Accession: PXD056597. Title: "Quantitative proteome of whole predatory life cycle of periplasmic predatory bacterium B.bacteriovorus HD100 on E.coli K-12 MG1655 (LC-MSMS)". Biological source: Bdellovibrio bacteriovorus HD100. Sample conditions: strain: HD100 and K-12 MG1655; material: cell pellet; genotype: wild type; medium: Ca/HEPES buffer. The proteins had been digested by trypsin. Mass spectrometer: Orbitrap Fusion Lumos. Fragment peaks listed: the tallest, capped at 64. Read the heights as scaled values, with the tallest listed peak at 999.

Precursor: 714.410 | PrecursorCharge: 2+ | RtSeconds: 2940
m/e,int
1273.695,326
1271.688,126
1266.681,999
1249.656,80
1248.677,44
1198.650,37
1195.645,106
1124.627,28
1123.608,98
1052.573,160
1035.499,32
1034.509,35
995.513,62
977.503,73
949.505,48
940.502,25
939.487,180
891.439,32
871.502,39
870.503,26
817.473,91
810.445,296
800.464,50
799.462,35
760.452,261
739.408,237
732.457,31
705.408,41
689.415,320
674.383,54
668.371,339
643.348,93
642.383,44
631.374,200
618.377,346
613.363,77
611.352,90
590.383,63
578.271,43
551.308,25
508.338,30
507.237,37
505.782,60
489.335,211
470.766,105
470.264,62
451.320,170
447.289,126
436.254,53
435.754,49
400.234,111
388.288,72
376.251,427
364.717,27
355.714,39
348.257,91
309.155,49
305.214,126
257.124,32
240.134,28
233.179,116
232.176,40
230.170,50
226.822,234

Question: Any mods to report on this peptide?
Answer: Yes (a TMTpro tag on the N-terminus, carbamidomethylation on C7 and a TMTpro tag on K8).

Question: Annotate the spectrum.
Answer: 451.320 -> y1 +K[TMTpro], 611.352 -> y2 +C[Carbamidomethyl], 668.371 -> y3 +G, 739.408 -> y4 +A, 810.445 -> y5 +A, 939.487 -> y6 +E, 1052.573 -> y7 +L, 376.251 -> b1 +[TMTpro]-A, 489.335 -> b2 +L, 618.377 -> b3 +E, 689.415 -> b4 +A, 760.452 -> b5 +A, 817.473 -> b6 +G, 977.503 -> b7 +C[Carbamidomethyl], 799.462 -> b6-H2O, 348.257 -> a1, 590.383 -> a3, 732.457 -> a5, 949.505 -> a7, 705.408 -> parent-H2O++, 305.214 -> whole tag

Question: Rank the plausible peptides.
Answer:
- [TMTpro]-ALEAAGC[Carbamidomethyl]K[TMTpro] 0.99

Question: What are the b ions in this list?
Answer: b1, b2, b3, b4, b5, b6 and b7.

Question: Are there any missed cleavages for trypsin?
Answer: Zero.

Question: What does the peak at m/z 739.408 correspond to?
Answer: That peak, m/z 739.408, is y4: the last 4 residues (AGCK), charge 1+.